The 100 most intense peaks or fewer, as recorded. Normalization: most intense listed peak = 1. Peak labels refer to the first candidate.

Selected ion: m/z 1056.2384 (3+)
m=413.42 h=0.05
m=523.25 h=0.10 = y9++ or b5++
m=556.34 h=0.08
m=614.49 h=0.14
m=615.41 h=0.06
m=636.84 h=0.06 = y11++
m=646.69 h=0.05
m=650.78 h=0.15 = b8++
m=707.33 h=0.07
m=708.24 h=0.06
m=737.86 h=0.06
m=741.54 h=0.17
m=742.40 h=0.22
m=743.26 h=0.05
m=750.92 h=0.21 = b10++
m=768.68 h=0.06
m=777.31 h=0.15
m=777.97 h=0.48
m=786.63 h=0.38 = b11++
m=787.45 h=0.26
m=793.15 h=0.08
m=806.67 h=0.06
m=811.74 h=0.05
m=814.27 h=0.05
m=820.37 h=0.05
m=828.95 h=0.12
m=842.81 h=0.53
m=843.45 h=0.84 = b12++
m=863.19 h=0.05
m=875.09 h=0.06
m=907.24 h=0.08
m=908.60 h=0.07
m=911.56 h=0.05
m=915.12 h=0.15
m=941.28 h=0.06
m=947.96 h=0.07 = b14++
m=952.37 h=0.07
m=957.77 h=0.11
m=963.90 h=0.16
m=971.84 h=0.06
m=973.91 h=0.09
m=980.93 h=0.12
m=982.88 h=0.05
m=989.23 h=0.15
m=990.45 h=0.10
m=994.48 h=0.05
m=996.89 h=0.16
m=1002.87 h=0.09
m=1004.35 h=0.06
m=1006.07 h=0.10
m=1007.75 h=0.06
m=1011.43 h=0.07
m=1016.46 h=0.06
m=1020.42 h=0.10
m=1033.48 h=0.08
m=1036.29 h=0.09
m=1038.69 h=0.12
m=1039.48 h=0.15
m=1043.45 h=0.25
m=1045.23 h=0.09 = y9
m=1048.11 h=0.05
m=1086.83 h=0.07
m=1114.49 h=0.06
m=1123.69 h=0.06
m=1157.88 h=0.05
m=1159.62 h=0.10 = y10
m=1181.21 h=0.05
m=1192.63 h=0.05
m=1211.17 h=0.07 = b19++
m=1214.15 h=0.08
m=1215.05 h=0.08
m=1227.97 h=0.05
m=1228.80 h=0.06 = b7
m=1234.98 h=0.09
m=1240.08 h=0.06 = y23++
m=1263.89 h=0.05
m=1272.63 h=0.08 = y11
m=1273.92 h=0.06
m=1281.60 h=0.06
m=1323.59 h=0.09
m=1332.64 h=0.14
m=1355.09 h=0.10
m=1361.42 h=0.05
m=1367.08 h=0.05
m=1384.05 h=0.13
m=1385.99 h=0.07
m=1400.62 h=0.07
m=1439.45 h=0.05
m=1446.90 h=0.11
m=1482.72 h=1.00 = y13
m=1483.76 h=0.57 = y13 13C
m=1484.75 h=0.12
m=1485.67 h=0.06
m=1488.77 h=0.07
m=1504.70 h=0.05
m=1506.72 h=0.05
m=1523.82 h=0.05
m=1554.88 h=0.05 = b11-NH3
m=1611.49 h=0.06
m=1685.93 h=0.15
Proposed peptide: [TMT6plex]-K[TMT6plex]TVQELAANSAIPIINALDDFAHPC[Carbamidomethyl]
Confidence in the match: almost certain
Close rivals: -
Elemental formula: C135[13C]8H230N34[15N]2O42S; Monoisotopic mass: 3165.6898 Da; Error: +1.1 ppm; Intensity explained: 32%; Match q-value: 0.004; Protein: ornithine carbamoyltransferase (PAPYR_1385, A0ABQ8UXT3); Location: 106-130; Species: Paratrimastix pyriformis; Neutral mass: 3165.693 Da; Cleavage: one end was not made by the enzyme

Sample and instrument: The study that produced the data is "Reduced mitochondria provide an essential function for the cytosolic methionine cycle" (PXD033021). Source species: Paratrimastix pyriformis. Experimental condition: material: cells; tmt channels: differential centrifugation subcellular fractions (LOPIT). enzyme=trypsin. Setup: Orbitrap Fusion, CID. Fragment tolerance: 0.5 m/z.